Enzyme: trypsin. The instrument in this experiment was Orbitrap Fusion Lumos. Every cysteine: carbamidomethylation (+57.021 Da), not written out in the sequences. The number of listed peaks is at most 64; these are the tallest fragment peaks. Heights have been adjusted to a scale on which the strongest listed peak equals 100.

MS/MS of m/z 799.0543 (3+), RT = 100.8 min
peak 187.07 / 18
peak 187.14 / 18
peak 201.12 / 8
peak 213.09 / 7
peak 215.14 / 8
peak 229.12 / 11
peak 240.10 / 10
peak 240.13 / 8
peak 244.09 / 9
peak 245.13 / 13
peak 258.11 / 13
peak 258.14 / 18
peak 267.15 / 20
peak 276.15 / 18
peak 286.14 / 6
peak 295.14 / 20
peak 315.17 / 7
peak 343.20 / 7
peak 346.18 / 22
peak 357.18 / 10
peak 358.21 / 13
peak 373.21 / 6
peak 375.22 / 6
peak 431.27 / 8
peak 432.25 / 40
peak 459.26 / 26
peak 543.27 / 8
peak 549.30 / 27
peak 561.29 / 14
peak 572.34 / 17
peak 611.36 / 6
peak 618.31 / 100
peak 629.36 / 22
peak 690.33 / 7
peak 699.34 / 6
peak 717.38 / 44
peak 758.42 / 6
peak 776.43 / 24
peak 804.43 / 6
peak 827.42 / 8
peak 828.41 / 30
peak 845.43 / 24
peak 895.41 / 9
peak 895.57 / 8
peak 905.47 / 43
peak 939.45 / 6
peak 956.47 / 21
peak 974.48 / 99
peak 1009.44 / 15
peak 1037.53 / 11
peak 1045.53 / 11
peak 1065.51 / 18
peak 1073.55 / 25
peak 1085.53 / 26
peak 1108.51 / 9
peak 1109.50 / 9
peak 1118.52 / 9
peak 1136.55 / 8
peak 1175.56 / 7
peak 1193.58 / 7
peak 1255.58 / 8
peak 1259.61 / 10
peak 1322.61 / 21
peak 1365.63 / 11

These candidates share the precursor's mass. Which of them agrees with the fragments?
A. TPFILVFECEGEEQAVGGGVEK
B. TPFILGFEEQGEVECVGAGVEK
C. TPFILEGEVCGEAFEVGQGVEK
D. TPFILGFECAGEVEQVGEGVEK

D

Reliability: high, 99%
Ions assigned: [(187.07, "int. GE"), (201.12, "int. EV-28"), (229.12, "int. EV"), (240.10, "int. EQ-18"), (244.09, "int. GEG"), (245.13, "int. PF"), (258.11, "int. EQ"), (258.14, "y2-18"), (276.15, "y2"), (286.14, "int. GEV"), (346.18, "b3"), (357.18, "int. VEQ"), (358.21, "int. PFI"), (431.27, "a4"), (432.25, "y4"), (459.26, "b4"), (543.27, "y5-18"), (561.29, "y5"), (572.34, "b5"), (611.36, "b6-18"), (618.31, "y6"), (629.36, "b6"), (717.38, "y7"), (758.42, "b7-18"), (776.43, "b7"), (827.42, "y8-18"), (828.41, "y8-17"), (845.43, "y8"), (905.47, "b8"), (956.47, "y9-18"), (974.48, "y9"), (1065.51, "b9"), (1073.55, "y10"), (1118.52, "b10-18"), (1136.55, "b10"), (1175.56, "b11-18"), (1193.58, "b11"), (1259.61, "y12"), (1322.61, "b12")]